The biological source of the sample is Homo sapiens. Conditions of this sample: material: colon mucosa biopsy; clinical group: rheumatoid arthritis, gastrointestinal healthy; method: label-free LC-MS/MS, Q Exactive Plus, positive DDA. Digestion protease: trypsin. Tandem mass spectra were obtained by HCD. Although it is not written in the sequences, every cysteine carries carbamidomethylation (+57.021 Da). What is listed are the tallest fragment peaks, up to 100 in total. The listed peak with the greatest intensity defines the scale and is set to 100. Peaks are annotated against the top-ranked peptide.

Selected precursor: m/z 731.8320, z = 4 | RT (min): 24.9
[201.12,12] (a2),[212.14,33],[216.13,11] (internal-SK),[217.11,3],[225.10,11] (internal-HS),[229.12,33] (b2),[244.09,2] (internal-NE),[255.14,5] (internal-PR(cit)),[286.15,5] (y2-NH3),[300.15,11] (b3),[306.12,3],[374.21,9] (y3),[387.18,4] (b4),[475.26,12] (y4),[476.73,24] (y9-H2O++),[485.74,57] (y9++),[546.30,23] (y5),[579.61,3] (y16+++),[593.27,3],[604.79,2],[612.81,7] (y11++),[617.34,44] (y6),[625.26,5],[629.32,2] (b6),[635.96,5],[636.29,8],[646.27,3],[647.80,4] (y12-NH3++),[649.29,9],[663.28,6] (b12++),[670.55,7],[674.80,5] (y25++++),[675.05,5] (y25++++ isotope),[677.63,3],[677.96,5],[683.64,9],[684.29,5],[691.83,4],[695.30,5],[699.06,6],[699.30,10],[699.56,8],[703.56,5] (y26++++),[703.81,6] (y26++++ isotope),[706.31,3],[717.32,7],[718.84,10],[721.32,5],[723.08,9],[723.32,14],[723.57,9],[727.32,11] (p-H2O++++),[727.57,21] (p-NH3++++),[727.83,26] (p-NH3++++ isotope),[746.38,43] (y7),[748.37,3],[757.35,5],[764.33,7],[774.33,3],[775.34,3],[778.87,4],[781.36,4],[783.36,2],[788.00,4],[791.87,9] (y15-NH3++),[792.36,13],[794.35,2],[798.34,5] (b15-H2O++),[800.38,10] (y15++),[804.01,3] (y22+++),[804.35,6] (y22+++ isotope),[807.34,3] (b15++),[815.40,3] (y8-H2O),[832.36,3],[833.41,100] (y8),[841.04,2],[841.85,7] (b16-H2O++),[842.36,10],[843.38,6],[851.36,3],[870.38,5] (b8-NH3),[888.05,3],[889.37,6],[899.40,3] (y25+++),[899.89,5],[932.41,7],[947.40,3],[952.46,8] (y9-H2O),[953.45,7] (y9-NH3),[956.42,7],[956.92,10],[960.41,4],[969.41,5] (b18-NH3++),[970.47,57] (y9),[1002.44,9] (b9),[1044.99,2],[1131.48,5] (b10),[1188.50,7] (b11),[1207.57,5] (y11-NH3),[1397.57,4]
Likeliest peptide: IDASKNEEDEGHSNSSPR(cit)HSEAATAQR
Probability: 0.75
Alternative assignments: IDASKNEEDEGHSN(deam)SSPRHSEAATAQR - 0.20
These differ only in where the modification sits.